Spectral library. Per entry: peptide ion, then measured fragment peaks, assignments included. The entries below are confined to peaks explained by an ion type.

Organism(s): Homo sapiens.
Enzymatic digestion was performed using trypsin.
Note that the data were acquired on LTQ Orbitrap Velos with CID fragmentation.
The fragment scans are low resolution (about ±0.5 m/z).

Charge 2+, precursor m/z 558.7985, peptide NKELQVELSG
[163.0,0.07] (y2)
[215.2,0.05] (a2)
[243.2,0.15] (b2)
[258.2,0.04] (y3-H2O)
[276.2,0.15] (y3)
[372.3,0.12] (b3)
[387.3,0.13] (y4-H2O)
[405.2,0.37] (y4)
[406.3,0.05] (y4 isotope)
[421.5,0.09] (b7++)
[467.4,0.05] (b4-H2O)
[477.8,0.30] (b8++)
[485.3,0.41] (b4)
[486.2,0.14] (b4 isotope)
[504.3,0.40] (y5)
[505.3,0.07] (y5 isotope)
[521.4,0.60] (b9++)
[550.0,0.50] (parent-H2O++)
[596.4,0.12] (b5-NH3)
[613.4,0.30] (b5)
[614.4,0.11] (b5 isotope)
[632.5,0.23] (y6)
[633.4,0.06] (y6 isotope)
[712.5,1.00] (b6)
[713.5,0.23] (b6 isotope)
[745.5,0.10] (y7)
[841.5,0.42] (b7)
[842.5,0.10] (b7 isotope)
[874.6,0.18] (y8)
[875.5,0.03] (y8 isotope)
[954.5,0.20] (b8)
Reliability: firm, 99%